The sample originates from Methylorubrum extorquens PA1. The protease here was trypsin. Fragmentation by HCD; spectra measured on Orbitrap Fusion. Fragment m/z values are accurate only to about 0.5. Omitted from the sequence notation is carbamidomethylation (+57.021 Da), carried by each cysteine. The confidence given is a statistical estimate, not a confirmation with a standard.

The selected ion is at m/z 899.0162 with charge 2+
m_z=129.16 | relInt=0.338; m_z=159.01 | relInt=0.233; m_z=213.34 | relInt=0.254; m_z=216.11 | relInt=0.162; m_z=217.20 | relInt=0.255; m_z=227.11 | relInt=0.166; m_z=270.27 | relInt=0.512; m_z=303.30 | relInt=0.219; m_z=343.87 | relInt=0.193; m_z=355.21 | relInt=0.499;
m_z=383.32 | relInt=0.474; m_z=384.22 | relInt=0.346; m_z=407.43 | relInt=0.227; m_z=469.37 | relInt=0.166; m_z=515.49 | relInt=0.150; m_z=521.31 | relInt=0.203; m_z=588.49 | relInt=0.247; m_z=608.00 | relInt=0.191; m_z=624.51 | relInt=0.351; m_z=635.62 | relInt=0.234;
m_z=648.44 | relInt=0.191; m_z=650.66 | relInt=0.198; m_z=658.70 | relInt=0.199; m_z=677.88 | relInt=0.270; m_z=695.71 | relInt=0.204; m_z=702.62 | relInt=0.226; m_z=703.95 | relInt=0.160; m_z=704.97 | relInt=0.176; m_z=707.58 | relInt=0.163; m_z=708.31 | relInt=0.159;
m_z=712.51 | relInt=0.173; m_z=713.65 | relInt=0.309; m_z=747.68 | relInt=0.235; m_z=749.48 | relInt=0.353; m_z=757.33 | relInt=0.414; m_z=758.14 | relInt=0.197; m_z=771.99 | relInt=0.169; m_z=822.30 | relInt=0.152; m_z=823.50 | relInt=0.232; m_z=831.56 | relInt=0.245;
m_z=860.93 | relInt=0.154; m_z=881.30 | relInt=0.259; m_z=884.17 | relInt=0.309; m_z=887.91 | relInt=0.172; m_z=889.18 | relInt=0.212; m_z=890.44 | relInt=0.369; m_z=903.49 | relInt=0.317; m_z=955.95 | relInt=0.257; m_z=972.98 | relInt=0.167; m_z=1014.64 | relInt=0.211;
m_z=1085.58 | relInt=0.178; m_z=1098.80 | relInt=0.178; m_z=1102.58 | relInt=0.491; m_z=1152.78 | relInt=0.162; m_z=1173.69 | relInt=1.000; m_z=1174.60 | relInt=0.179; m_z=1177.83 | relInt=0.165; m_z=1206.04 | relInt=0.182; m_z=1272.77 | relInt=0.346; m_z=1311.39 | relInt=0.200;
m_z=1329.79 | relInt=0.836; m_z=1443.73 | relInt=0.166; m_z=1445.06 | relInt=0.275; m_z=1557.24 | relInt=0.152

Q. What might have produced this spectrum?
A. IKLLGVAQATEAGIEQR
Match confidence: secure
Alternatives: nothing close

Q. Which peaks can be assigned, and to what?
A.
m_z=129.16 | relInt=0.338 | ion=?; m_z=159.01 | relInt=0.233 | ion=?; m_z=213.34 | relInt=0.254 | ion=?; m_z=216.11 | relInt=0.162 | ion=?; m_z=217.20 | relInt=0.255 | ion=?; m_z=227.11 | relInt=0.166 | ion=?; m_z=270.27 | relInt=0.512 | ion=?; m_z=303.30 | relInt=0.219 | ion=y2; m_z=343.87 | relInt=0.193 | ion=?; m_z=355.21 | relInt=0.499 | ion=b3;
m_z=383.32 | relInt=0.474 | ion=?; m_z=384.22 | relInt=0.346 | ion=?; m_z=407.43 | relInt=0.227 | ion=?; m_z=469.37 | relInt=0.166 | ion=?; m_z=515.49 | relInt=0.150 | ion=?; m_z=521.31 | relInt=0.203 | ion=?; m_z=588.49 | relInt=0.247 | ion=?; m_z=608.00 | relInt=0.191 | ion=?; m_z=624.51 | relInt=0.351 | ion=b6; m_z=635.62 | relInt=0.234 | ion=?;
m_z=648.44 | relInt=0.191 | ion=?; m_z=650.66 | relInt=0.198 | ion=?; m_z=658.70 | relInt=0.199 | ion=?; m_z=677.88 | relInt=0.270 | ion=?; m_z=695.71 | relInt=0.204 | ion=?; m_z=702.62 | relInt=0.226 | ion=?; m_z=703.95 | relInt=0.160 | ion=?; m_z=704.97 | relInt=0.176 | ion=?; m_z=707.58 | relInt=0.163 | ion=?; m_z=708.31 | relInt=0.159 | ion=?;
m_z=712.51 | relInt=0.173 | ion=?; m_z=713.65 | relInt=0.309 | ion=?; m_z=747.68 | relInt=0.235 | ion=?; m_z=749.48 | relInt=0.353 | ion=?; m_z=757.33 | relInt=0.414 | ion=?; m_z=758.14 | relInt=0.197 | ion=?; m_z=771.99 | relInt=0.169 | ion=?; m_z=822.30 | relInt=0.152 | ion=?; m_z=823.50 | relInt=0.232 | ion=b8; m_z=831.56 | relInt=0.245 | ion=?;
m_z=860.93 | relInt=0.154 | ion=?; m_z=881.30 | relInt=0.259 | ion=?; m_z=884.17 | relInt=0.309 | ion=?; m_z=887.91 | relInt=0.172 | ion=?; m_z=889.18 | relInt=0.212 | ion=?; m_z=890.44 | relInt=0.369 | ion=parent-H2O(2+); m_z=903.49 | relInt=0.317 | ion=y8; m_z=955.95 | relInt=0.257 | ion=?; m_z=972.98 | relInt=0.167 | ion=?; m_z=1014.64 | relInt=0.211 | ion=?;
m_z=1085.58 | relInt=0.178 | ion=y10-NH3; m_z=1098.80 | relInt=0.178 | ion=?; m_z=1102.58 | relInt=0.491 | ion=y10; m_z=1152.78 | relInt=0.162 | ion=?; m_z=1173.69 | relInt=1.000 | ion=y11; m_z=1174.60 | relInt=0.179 | ion=y11+i; m_z=1177.83 | relInt=0.165 | ion=b12-H2O; m_z=1206.04 | relInt=0.182 | ion=?; m_z=1272.77 | relInt=0.346 | ion=y12; m_z=1311.39 | relInt=0.200 | ion=?;
m_z=1329.79 | relInt=0.836 | ion=y13; m_z=1443.73 | relInt=0.166 | ion=?; m_z=1445.06 | relInt=0.275 | ion=?; m_z=1557.24 | relInt=0.152 | ion=?

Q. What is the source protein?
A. Homoserine dehydrogenase (KEC54_11305, A0AAX3WKY6), residues 248 to 264 (not unique: other genes encoding it, 1).

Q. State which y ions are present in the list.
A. y2, y8, y10, y11, y12 and y13.

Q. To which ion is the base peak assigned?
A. The signal at m/z 1173.69 is annotated y11: the last 11 residues (AQATEAGIEQR), charge 1+.